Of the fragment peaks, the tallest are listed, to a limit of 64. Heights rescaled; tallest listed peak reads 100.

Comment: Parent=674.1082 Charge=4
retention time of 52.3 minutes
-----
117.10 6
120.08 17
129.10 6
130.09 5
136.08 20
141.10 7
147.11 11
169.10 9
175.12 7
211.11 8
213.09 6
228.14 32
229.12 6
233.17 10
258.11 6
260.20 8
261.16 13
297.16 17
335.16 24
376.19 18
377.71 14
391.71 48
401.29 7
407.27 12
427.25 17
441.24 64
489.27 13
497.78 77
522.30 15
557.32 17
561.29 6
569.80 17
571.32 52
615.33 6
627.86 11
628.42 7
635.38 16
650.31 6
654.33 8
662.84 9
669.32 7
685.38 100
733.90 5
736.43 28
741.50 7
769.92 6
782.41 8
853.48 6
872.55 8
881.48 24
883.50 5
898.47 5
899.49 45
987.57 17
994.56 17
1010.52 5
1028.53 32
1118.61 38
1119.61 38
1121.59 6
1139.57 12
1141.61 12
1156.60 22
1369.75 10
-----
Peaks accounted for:
ion	m/z
y1	147.11
y2	260.20
y3	407.27
y4	522.30
y5	635.38
y6	736.43
y7	899.49
y8	1028.53
y9	1156.60
y11²⁺	662.84
b5	669.32
b5²⁺	335.16
b6	782.41
b6²⁺	391.71
b7	881.48
b7²⁺	441.24
b8	994.56
b8²⁺	497.78
b9²⁺	571.32
b10²⁺	627.86
b11	1369.75
b11²⁺	685.38
b12²⁺	733.90
y1-H2O	129.10
y1-NH3	130.09
y8-H2O	1010.52
y9-NH3	1139.57
y9-H2O²⁺	569.80
y11-NH3²⁺	654.33
y15-NH3²⁺	898.47
b8-NH3²⁺	489.27
a7	853.48
PA-CO internal	141.10
PA internal	169.10
DP internal	213.09
NL internal	228.14
ID internal	229.12
LF-CO internal	233.17
QE internal	258.11
LF internal	261.16
PAQ internal	297.16
FID internal	376.19
F immonium	120.08
Y immonium	136.08
Match: RNFHNLVLFIDPAQEYTLDFIK 99%
Modifications: none
Elemental formula: C127H189N31O34
Precursor mass error: +0.9 ppm
From protein: UDP-glucose:glycoprotein glucosyltransferase 2 (UGGT2, Q9NYU1)
Residues whose order the peaks leave open: R1-N5

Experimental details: Organism of origin: Homo sapiens. The protease used was trypsin. Spectra were acquired by HCD fragmentation.